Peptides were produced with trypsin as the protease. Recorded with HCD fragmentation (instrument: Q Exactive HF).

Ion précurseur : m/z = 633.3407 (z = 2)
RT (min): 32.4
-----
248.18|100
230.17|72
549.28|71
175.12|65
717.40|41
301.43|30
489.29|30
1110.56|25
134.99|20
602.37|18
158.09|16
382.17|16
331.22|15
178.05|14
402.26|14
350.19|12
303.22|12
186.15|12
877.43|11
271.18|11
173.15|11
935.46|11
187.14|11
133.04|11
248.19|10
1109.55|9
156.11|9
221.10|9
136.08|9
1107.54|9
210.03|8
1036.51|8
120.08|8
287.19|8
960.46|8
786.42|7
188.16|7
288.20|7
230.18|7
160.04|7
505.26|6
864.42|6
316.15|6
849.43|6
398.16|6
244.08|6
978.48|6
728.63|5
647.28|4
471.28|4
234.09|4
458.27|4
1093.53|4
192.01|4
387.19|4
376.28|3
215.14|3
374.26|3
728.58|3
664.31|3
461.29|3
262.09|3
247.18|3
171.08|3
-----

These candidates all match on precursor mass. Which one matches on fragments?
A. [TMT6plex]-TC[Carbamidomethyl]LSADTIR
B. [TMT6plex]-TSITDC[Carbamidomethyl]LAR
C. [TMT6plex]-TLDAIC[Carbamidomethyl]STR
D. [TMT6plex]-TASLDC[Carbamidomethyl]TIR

Select D ([TMT6plex]-TASLDC[Carbamidomethyl]TIR). How many b and y ions does each candidate match? 6 for A, 3 for B, 3 for C and 13 for D.

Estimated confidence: 99%
Matched peaks: 175.12 y1; 288.20 y2; 549.28 y4; 664.31 y5; 864.42 y7; 935.46 y8; 331.22 b1; 402.26 b2; 489.29 b3; 602.37 b4; 717.40 b5; 877.43 b6; 978.48 b7; 158.09 y1-NH3; 271.18 y2-NH3; 647.28 y5-NH3; 471.28 b3-H2O; 960.46 b7-H2O; 303.22 a1; 374.26 a2; 461.29 a3; 849.43 a6; 187.14 int(TI-CO); 215.14 int(TI); 234.09 int(C[Carbamidomethyl]T-CO); 244.08 int(C[Carbamidomethyl]T-H2O); 262.09 int(C[Carbamidomethyl]T); 316.15 int(SLD); 387.19 int(ASLD); 133.04 immonium C(cam); 230.17 cleaved tag